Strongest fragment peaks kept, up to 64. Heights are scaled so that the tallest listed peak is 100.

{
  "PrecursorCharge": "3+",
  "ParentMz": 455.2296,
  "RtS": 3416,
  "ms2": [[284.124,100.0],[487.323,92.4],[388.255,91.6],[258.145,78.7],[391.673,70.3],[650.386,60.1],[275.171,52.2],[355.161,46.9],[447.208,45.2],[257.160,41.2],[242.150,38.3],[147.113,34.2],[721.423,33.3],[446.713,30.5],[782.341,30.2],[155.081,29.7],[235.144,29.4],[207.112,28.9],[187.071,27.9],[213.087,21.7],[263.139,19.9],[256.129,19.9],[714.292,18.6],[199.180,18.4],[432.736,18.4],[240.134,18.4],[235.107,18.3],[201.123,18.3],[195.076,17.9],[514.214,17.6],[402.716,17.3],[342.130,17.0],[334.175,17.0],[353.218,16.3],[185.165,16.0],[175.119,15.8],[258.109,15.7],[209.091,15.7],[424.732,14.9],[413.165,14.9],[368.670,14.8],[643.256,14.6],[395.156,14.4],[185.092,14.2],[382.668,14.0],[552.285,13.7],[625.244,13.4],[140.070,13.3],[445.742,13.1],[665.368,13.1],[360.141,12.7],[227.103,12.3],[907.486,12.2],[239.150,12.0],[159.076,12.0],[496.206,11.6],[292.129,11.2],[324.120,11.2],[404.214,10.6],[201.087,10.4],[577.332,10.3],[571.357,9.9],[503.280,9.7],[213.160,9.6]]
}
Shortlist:
- ETEPGEAYVIQK: secure
Precursor error: +0.2 ppm | Cleavages seen: 9 of 11 | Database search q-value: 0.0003 | Protein: Microtubule-associated protein 1B (Map1b, P15205) | Order not shown by the fragments: E1-E3
Fragment ions:
* 147.113 = y1+
* 213.087 = b2-H2O+
* 257.160 = y2-H2O+
* 258.109 = int GEA
* 258.145 = y2-NH3+
* 275.171 = y2+
* 284.124 = int EPG
* 334.175 = int AYV
* 342.130 = b3-H2O+
* 355.161 = int PGEA
* 360.141 = b3+
* 388.255 = y3+
* 413.165 = int EPGE
* 487.323 = y4+
* 496.206 = b5-H2O+
* 514.214 = b5+
* 625.244 = b6-H2O+
* 643.256 = b6+
* 650.386 = y5+
* 714.292 = b7+
* 721.423 = y6+
* 907.486 = y8+

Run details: The origin of the sample is Rattus norvegicus. Sample details: material: beta cell line (insulinoma cells); extract: anti-FLAG co-immunoprecipitate, on-bead tryptic digest. Protease for the digest: trypsin. How were the spectra acquired? On Q Exactive, using HCD.